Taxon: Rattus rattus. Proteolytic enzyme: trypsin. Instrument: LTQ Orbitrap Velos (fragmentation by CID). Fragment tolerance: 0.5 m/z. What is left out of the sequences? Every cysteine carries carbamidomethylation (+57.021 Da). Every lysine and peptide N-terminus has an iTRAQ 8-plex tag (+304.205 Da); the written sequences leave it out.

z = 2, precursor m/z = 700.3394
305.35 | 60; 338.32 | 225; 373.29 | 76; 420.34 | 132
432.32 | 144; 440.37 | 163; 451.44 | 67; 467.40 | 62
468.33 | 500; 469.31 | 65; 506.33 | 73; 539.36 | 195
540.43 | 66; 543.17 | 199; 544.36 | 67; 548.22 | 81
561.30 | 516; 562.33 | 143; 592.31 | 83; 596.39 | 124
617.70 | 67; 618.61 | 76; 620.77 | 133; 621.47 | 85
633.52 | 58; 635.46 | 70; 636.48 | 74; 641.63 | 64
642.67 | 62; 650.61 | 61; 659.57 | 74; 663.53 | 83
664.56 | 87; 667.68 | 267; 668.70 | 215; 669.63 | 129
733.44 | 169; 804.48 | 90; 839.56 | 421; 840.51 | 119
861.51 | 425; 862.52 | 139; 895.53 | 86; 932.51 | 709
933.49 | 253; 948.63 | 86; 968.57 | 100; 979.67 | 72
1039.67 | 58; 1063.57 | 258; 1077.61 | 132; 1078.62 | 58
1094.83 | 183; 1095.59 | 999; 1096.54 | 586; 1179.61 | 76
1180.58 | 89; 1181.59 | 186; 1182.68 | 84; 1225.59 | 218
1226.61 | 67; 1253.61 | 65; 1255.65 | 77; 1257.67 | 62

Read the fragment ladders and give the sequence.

Converting the precursor at m/z 700.3394 (2+) to neutral mass gives 1398.664 Da.

Beginning at water plus a proton (19.018), read the y ions from the C-terminus:
y 432.32: +413.30 = residues left unassigned
y 561.30: +128.98 = E
y 733.44: +172.14 = a gap that fits A + T, or D + G (order open)
y 804.48: +71.04 = A
y 861.51: +57.03 = G
y 932.51: +71.00 = A
Mass difference, last y ion to MH+: 467.16 = Y with the terminal +304.21

b series, N-terminal end first, starting from the mass of a proton (1.007):
b1 468.33: +467.32 = Y with the terminal +304.21
b2 539.36: +71.03 = A
b3 596.39: +57.03 = G
b 839.56: +243.17 = a gap that fits D + Q, or E + N, or G + W, or R + S (order open)
b 968.57: +129.01 = E
b 1039.67: +71.10 = A
b 1225.59: +185.92 = a gap that fits W, or A + D, or E + G, or S + V (order open)
Last b -> MH+ - H2O (whole peptide): 156.07 = R

Reading, N- to C-terminus: YAGA<gap 172.14>EA<gap 185.92>R (unresolved stretches are given as masses).

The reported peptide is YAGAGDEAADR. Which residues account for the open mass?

GD weighs 172.048, for the gap of 172.14.
AD weighs 186.064, for the gap of 185.92.
Whole peptide: calculated 1398.668 Da, measured 1398.664.

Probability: 99%
Fragment matches: 432.32 [y4]; 561.30 [y5]; 733.44 [y7]; 804.48 [y8]; 861.51 [y9]; 932.51 [y10]; 468.33 [b1]; 539.36 [b2]; 596.39 [b3]; 839.56 [b6]; 968.57 [b7]; 1039.67 [b8]; 1225.59 [b10]; 440.37 [a1]; 469.31 [b1 13C]; 540.43 [b2 13C]; 562.33 [y5 13C]; 840.51 [b6 13C]; 862.52 [y9 13C]; 933.49 [y10 13C]; 1226.61 [b10 13C]